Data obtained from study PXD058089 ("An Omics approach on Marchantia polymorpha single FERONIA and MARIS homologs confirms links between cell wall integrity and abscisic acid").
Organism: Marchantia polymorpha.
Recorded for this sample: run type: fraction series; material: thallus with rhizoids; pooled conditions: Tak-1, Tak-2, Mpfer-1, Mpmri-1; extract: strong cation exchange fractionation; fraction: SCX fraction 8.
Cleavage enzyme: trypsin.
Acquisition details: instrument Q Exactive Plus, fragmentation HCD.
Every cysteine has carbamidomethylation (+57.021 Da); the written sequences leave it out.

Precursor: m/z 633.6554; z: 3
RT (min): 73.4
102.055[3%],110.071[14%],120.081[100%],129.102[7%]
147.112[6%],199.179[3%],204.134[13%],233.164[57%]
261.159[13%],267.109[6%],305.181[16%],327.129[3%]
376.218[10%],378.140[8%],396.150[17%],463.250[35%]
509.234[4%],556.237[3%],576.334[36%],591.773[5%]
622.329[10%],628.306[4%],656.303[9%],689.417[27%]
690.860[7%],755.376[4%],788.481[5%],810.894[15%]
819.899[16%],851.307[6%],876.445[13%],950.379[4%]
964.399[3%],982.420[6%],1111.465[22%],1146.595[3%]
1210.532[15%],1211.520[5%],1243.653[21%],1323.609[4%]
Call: FLEEHPGGDEVLLSATGK (0.99)
Modified residues: none
Calculated monoisotopic mass: 1897.9422 Da
Error: +1.2 ppm
Cleavages seen: 15 of 17
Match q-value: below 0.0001
Protein: Cytochrome b5 heme-binding domain-containing protein (AXG93_2423s1080, A0A176VQE7)
Location: 35-52
Observed mass: 1897.944 Da
Order taken from the database: G7-D9
Peaks accounted for: 102.055 imm E; 110.071 imm H; 120.081 imm F; 129.102 y1-H2O; 147.112 y1; 204.134 y2; 233.164 a2; 261.159 b2; 267.109 internal EH; 305.181 y3; 327.129 internal PGGD; 376.218 y4; 378.140 internal EEH-H2O; 396.150 internal EEH; 463.250 y5; 509.234 internal LEEH; 556.237 b10++; 576.334 y6; 622.329 y13++; 628.306 a5; 656.303 b5; 689.417 y7; 690.860 y14++; 755.376 y15++; 788.481 y8; 810.894 y16-H2O++; 819.899 y16++; 876.445 y17++; 982.420 b9; 1111.465 b10; 1146.595 y12; 1210.532 b11; 1243.653 y13; 1323.609 b12